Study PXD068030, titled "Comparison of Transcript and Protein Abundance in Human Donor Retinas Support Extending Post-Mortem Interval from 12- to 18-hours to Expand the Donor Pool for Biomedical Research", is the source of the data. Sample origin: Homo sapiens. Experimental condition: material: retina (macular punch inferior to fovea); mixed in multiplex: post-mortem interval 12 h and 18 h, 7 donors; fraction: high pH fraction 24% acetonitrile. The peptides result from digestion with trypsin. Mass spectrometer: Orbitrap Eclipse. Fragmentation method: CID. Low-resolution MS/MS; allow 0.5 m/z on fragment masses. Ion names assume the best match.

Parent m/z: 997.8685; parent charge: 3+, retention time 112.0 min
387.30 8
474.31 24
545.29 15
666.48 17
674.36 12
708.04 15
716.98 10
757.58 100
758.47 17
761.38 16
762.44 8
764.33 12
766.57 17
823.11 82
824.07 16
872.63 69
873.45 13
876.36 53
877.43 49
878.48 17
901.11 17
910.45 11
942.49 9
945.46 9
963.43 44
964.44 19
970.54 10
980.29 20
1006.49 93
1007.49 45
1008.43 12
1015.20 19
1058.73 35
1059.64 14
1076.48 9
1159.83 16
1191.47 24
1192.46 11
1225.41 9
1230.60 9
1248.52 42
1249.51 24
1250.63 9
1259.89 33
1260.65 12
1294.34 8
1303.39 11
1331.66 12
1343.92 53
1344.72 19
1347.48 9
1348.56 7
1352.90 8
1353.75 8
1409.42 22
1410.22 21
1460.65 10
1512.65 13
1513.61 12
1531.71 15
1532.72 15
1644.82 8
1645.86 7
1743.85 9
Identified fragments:
  1006.49 b6
  823.11 b12^2+
  872.63 b13^2+
  1343.92 b23-18^2+
  876.36 y8
  1007.49 b6 isotope
  963.43 y9
  1248.52 y12
  1058.73 b17^2+
  1259.89 b21^2+
  1249.51 y12 isotope
  474.31 y4
  1191.47 y11
  1409.42 b24^2+
  1015.20 b16^2+
  964.44 y9 isotope
  901.11 b14^2+
  666.48 b9^2+
  1159.83 b19^2+
  761.38 y7
  1532.72 b11 isotope
  545.29 y5
  1531.71 b11
  764.33 b4
  674.36 y6
  1331.66 b9
  1303.39 b22^2+
  1192.46 y11 isotope
  1460.65 y14
  716.98 b10^2+
  945.46 y18^2+ or y9-18
  1347.48 y13
  1076.48 y10
  1743.85 b13
  387.30 y3
  762.44 y7 isotope
  1352.90 b23^2+
  1644.82 b12
  1294.34 b22-18^2+
  1348.56 y13 isotope
  1645.86 b12 isotope
Possible peptides:
#1 (tmtpro)-M(ox)VNVLEPDITVIVGDLSDSEASVLR (0.99)
Error: +1.0 ppm
Explained intensity: 69%
Bond coverage: 18 of 24
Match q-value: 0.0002
From protein: Transmembrane protein with metallophosphoesterase domain (TMPPE, Q6ZT21)
Taxon: Homo sapiens
Observed mass: 2990.584 Da